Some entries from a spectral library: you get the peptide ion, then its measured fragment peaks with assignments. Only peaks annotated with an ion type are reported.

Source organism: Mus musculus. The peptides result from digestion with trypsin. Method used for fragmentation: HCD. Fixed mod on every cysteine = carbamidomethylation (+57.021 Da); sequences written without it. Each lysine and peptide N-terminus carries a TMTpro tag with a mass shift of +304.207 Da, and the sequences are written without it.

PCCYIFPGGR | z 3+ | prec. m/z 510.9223
- 120.081/290 [Imm-F]
- 136.076/1000 [Imm-Y]
- 155.082/19 [internal PG]
- 158.092/31 [y1-NH3]
- 175.119/79 [y1]
- 193.611/179 [y4++]
- 212.103/21 [internal PGG]
- 233.165/45 [internal IF-CO]
- 261.160/17 [internal IF]
- 267.145/49 [y5++]
- 272.135/27 [y3-NH3]
- 289.162/90 [y3]
- 296.106/55 [internal CY-CO]
- 305.214/165 [whole tag]
- 324.101/16 [internal CY]
- 368.204/20 [y4-H2O]
- 369.188/163 [y4-NH3]
- 386.214/767 [y4]
- 516.255/55 [y5-NH3]
- 533.283/977 [y5]
- 562.298/270 [b2]
- 646.367/557 [y6]
- 694.335/102 [a3]
- 722.329/583 [b3]
- 809.430/243 [y7]
- 857.397/153 [a4]
- 885.393/570 [b4]
- 969.461/90 [y8]
- 998.476/166 [b5]
- 1145.542/18 [b6]
Conf.: 99%

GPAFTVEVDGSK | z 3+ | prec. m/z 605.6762
- 120.081/849 [Imm-F]
- 173.129/129 [internal TV-CO]
- 201.123/247 [internal TV]
- 229.118/211 [internal VE]
- 305.214/266 [whole tag]
- 362.236/132 [b1]
- 451.321/1000 [y1]
- 530.327/718 [b3]
- 538.353/276 [y2]
- 595.375/532 [y3]
- 649.403/129 [a4]
- 677.396/712 [b4]
- 692.391/134 [y4-H2O]
- 710.401/992 [y4]
- 760.432/859 [b5-H2O]
- 778.443/730 [b5]
- 809.470/268 [y5]
- 877.512/166 [b6]
- 938.514/119 [y6]
- 1006.556/281 [b7]
Conf.: 99%

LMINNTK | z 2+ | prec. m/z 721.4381
- 305.214/359 [whole tag]
- 390.303/298 [a1]
- 418.298/1000 [b1]
- 451.320/414 [y1]
- 521.345/73 [a2]
- 549.339/743 [b2]
- 552.367/233 [y2]
- 634.427/84 [a3]
- 662.422/494 [b3]
- 666.411/331 [y3]
- 763.427/94 [y4-NH3]
- 776.464/221 [b4]
- 780.454/633 [y4]
- 890.511/130 [b5]
- 893.538/309 [y5]
- 991.554/89 [b6]
- 1007.558/61 [y6-NH3]
- 1024.575/260 [y6]
Conf.: 99%

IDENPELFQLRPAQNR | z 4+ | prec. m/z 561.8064
- 112.087/46 [Imm-R-NH3]
- 120.081/155 [Imm-F]
- 175.119/129 [y1]
- 199.108/199 [internal PE-CO]
- 217.082/29 [internal DE-CO]
- 227.103/274 [internal PE]
- 245.077/64 [internal DE]
- 272.135/30 [y2-NH3]
- 276.134/52 [internal FQ]
- 305.213/81 [whole tag]
- 340.187/60 [internal PEL]
- 389.218/41 [internal LFQ]
- 390.304/100 [a1]
- 418.300/317 [b1]
- 427.751/55 [y7++]
- 483.267/37 [y8-NH3++]
- 490.272/179 [y12+++]
- 491.781/146 [y8++]
- 533.327/628 [b2]
- 556.803/33 [y9-NH3++]
- 565.315/462 [y9++]
- 568.282/33 [y5-NH3]
- 585.310/298 [y5]
- 613.344/45 [y10-NH3++]
- 621.857/1000 [y10++]
- 634.375/130 [a3]
- 662.370/508 [b3]
- 677.373/384 [y11-H2O++]
- 686.378/706 [y11++]
- 724.384/93 [y6-NH3]
- 725.900/42 [y12-H2O++]
- 726.395/96 [y12-NH3++]
- 734.905/947 [y12++]
- 748.418/78 [a4]
- 759.386/71 [b4-NH3]
- 776.413/434 [b4]
- 791.927/37 [y13++]
- 837.468/106 [y7-NH3]
- 965.528/65 [y8-NH3]
- 1002.510/28 [b6]
- 1112.599/64 [y9-NH3]
Conf.: 99%

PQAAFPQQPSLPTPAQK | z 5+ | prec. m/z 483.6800
- 120.081/1000 [Imm-F]
- 141.102/175 [internal PA-CO]
- 167.082/109 [internal PS-H2O]
- 169.097/162 [internal PA]
- 171.113/156 [internal PT-CO]
- 181.097/90 [internal PT-H2O]
- 185.092/82 [internal PS]
- 198.124/59 [internal PQ-CO]
- 199.108/126 [internal PT]
- 226.119/465 [internal PQ]
- 280.166/124 [internal PSL-H2O]
- 281.680/119 [y2-NH3++]
- 290.194/70 [y2++]
- 297.156/104 [internal PAQ]
- 298.177/56 [internal PSL]
- 305.215/449 [whole tag]
- 354.178/382 [internal PQQ]
- 365.725/84 [y4-NH3++]
- 374.238/629 [y4++]
- 451.321/670 [y1]
- 464.284/68 [y6-H2O++]
- 473.289/208 [y6++]
- 496.278/76 [internal PSLPT]
- 501.247/57 [internal FPQQ]
- 529.831/79 [y7++]
- 530.327/457 [b2]
- 562.353/207 [y2-NH3]
- 579.380/527 [y2]
- 601.364/427 [b3]
- 612.869/53 [y9-H2O++]
- 621.874/204 [y9++]
- 650.417/277 [y3]
- 651.347/115 [internal PQQPSL]
- 655.375/132 [b4-NH3]
- 672.401/845 [b4]
- 747.470/502 [y4]
- 791.476/73 [a5]
- 802.444/105 [b5-NH3]
- 819.470/833 [b5]
- 848.518/65 [y5]
- 945.571/181 [y6]
- 1172.641/42 [b8]
Conf.: 99%